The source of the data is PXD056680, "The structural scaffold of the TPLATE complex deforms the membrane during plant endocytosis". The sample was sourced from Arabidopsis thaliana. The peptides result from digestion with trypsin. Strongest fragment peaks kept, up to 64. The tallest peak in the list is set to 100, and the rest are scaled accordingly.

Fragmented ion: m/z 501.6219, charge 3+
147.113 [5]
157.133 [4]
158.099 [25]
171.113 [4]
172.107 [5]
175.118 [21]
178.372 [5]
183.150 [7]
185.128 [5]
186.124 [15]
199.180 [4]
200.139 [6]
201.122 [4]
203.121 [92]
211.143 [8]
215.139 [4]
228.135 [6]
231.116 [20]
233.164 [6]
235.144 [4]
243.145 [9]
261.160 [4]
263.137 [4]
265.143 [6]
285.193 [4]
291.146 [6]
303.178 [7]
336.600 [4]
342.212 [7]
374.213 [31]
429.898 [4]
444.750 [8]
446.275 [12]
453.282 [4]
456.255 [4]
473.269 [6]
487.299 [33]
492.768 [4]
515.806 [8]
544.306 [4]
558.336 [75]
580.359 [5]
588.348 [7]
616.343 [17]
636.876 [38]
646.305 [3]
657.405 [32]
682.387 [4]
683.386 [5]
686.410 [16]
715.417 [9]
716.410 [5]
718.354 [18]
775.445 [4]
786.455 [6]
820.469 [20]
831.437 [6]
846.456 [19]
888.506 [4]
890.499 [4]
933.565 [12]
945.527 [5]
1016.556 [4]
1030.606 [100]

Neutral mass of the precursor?
The neutral mass is 1501.844 Da, from (m/z − 1.00728) × 3.

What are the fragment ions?
- 175.118: y1 +R
- 303.178: y2 +Q
- 374.213: y3 +A
- 487.299: y4 +L
- 558.336: y5 +A
- 657.405: y6 +V
- 820.469: y7 +Y
- 1030.606: y9 +PL
- 515.806: y9^2
- 636.876: y12^2 +GGK
- 686.410: y13^2 +V
- 231.116: b2 +MV
- 683.386: b7
- 846.456: b8 +Y
- 945.527: b9 +V
- 473.269: b9^2
- 1016.556: b10 +A
- 203.121: a2
- 157.133: AL-CO internal
- 171.113: VA internal
- 183.150: PL-CO internal
- 185.128: AL internal
- 186.124: GK internal
- 211.143: PL internal
- 235.144: YV-CO internal
- 243.145: GGK internal
- 263.137: YV internal
- 342.212: VGGK internal

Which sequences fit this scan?
MVGGKPLYVALAQR, probability 0.99